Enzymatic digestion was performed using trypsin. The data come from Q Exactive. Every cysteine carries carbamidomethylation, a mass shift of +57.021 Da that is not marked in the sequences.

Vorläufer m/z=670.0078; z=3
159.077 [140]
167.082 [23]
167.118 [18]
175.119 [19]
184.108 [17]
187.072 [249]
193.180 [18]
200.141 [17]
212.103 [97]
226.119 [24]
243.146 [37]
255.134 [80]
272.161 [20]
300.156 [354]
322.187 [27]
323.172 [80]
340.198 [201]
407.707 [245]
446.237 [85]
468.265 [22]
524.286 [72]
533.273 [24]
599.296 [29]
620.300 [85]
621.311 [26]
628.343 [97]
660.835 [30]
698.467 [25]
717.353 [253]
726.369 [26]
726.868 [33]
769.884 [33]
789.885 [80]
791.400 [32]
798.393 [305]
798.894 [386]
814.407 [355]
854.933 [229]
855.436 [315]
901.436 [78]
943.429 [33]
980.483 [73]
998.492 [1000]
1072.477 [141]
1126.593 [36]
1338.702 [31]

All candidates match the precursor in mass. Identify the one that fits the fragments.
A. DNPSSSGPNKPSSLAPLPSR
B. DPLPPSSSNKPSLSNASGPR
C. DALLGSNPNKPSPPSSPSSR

Option C: DALLGSNPNKPSPPSSPSSR.

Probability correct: 99%
Identified fragments: [(159.077, "a2"), (175.119, "y1"), (184.108, "int. NP-CO"), (187.072, "b2"), (212.103, "int. NP"), (243.146, "int. NK"), (272.161, "a3"), (300.156, "b3"), (340.198, "int. PNK"), (407.707, "y8++"), (446.237, "y4"), (524.286, "int. PNKPS"), (533.273, "y5"), (620.300, "y6"), (660.835, "y13-NH3++"), (717.353, "y7"), (726.369, "y14++"), (726.868, "y14++ iso1"), (769.884, "y15++"), (789.885, "y16-NH3++"), (798.393, "y16++"), (798.894, "y16++ iso1"), (814.407, "y8"), (854.933, "y17++"), (855.436, "y17++ iso1"), (901.436, "y9"), (980.483, "y10-H2O"), (998.492, "y10"), (1126.593, "y11")]